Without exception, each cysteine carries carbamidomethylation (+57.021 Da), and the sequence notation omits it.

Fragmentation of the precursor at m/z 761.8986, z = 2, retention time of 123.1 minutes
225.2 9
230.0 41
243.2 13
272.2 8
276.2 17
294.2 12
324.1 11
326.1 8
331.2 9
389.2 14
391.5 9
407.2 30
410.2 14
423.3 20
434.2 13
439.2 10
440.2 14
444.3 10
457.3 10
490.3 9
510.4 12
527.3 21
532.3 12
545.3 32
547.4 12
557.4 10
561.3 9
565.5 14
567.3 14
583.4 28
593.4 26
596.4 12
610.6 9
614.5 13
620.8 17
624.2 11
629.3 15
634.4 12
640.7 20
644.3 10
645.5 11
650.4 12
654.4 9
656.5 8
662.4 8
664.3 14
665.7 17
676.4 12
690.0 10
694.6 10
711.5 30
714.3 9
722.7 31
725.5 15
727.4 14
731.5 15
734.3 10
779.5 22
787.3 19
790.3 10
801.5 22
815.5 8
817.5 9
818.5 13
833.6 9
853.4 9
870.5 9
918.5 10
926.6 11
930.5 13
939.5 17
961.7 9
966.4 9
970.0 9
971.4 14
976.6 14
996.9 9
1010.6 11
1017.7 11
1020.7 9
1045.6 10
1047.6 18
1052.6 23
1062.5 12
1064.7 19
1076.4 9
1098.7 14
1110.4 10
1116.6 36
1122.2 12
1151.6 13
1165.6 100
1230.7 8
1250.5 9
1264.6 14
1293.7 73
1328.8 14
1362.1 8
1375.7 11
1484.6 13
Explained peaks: b3-H2O = 276.2, b3 = 294.2, b4 = 407.2, a5 = 565.5, b5 = 593.4, b7 = 779.5, y7 = 801.5, y8 = 930.5, b8 = 939.5, b9 = 1052.6, y9 = 1116.6, b10 = 1165.6, b11 = 1293.7, y11 = 1328.8
Call: HGVIWEGCLLKPN
How sure: near certain, 99%
Also possible: -
Molecular formula: C69H107N19O18S | Cleavage: one end was not made by the enzyme | Order not shown by the fragments: H1-G2, P12-N13

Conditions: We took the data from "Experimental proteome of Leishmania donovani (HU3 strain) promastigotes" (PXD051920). Source organism: Leishmania donovani. The digesting enzyme was trypsin. Recorded on LTQ Orbitrap Velos. Expect fragment mass errors of up to 0.5 m/z.